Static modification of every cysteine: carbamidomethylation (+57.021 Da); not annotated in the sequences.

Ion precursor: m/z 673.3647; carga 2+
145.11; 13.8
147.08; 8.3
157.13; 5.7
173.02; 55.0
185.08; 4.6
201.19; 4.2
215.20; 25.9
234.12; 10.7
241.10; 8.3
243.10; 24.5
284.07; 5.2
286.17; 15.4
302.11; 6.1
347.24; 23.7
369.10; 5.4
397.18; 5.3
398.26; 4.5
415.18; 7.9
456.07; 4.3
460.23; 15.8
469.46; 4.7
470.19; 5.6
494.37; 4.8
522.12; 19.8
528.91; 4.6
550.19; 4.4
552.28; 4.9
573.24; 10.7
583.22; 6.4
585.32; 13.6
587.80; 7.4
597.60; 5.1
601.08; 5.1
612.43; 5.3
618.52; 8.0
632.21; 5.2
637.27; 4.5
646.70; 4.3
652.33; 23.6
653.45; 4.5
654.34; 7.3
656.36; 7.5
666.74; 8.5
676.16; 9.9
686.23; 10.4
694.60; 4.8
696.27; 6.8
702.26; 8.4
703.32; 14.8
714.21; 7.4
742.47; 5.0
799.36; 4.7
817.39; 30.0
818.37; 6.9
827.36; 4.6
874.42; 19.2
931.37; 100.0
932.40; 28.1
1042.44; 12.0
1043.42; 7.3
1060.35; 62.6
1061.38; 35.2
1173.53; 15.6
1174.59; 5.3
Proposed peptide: TAIEGGDELILSK, confident, 99%
PTMs: none; Elemental formula: C58H100N14O22; Monoisotopic mass: 1344.7137 Da; Backbone bonds with an ion: 11 of 12; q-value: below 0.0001; Protein: Arginine deiminase (arcA, D6GTZ4); Organism: Filifactor alocis; Order not fixed by the main ion series: T1-A2
Peak labels:
- 145.11: a2
- 147.08: y1
- 173.02: b2
- 234.12: y2
- 286.17: b3
- 347.24: y3
- 397.18: b4-H2O
- 415.18: b4
- 460.23: y4
- 573.24: y5
- 702.26: y6
- 799.36: y7-H2O
- 817.39: y7
- 818.37: y7 isotope
- 874.42: y8
- 931.37: y9
- 932.40: y9 isotope
- 1042.44: y10-H2O
- 1060.35: y10
- 1061.38: y10 isotope
- 1173.53: y11
- 1174.59: y11 isotope

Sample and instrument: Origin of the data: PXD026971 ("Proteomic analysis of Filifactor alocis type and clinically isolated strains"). The analysed material came from Filifactor alocis. Experimental condition: material: cells; medium: fastidious anaerobe agar; time: 3 days; extract: tryptic digest (PreOmics iST). Digestion protease: trypsin. The measurements used Orbitrap Fusion as the mass spectrometer and HCD for fragmentation. MS2 resolution: low (0.5 m/z tolerance).